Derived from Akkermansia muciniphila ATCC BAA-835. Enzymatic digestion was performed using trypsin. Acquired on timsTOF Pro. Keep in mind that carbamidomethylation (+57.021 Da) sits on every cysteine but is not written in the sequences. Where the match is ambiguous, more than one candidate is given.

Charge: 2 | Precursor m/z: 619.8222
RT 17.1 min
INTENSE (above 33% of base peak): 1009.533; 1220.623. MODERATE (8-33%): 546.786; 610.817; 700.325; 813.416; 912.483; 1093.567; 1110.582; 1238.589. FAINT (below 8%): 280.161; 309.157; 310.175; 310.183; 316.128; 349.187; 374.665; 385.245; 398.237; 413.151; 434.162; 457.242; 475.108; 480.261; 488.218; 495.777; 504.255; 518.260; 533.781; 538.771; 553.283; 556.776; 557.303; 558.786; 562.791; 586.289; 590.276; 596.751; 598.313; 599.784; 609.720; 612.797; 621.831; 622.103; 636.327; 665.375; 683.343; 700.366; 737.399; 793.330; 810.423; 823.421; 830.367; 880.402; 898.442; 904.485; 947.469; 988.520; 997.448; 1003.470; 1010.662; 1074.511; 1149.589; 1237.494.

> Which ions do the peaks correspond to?
- y2 +YK, 310.175
- y3 +F, 457.242
- y4 +E, 586.289
- y5 +N, 700.325
- y6 +I, 813.416
- y7 +V, 912.483
- y8 +P, 1009.533
- y9 +T, 1110.582
- y9-17, 1093.567
- y9-18^2+, 546.786
- y10-18, 1149.589
- b4-18, 309.157
- b7-17, 636.327
- b10-18, 1074.511
- p-18^2+, 610.817
- int(PVINEF), 700.366

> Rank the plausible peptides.
AGTPVINEFYK
Conf.: very strong, 99%

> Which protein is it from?
Glycosyl hydrolase family 88 (Amuc_0863, B2UQG1), residues 521 to 531.

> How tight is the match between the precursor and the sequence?
-3.6 ppm, based on a calculated m/z of 619.8244.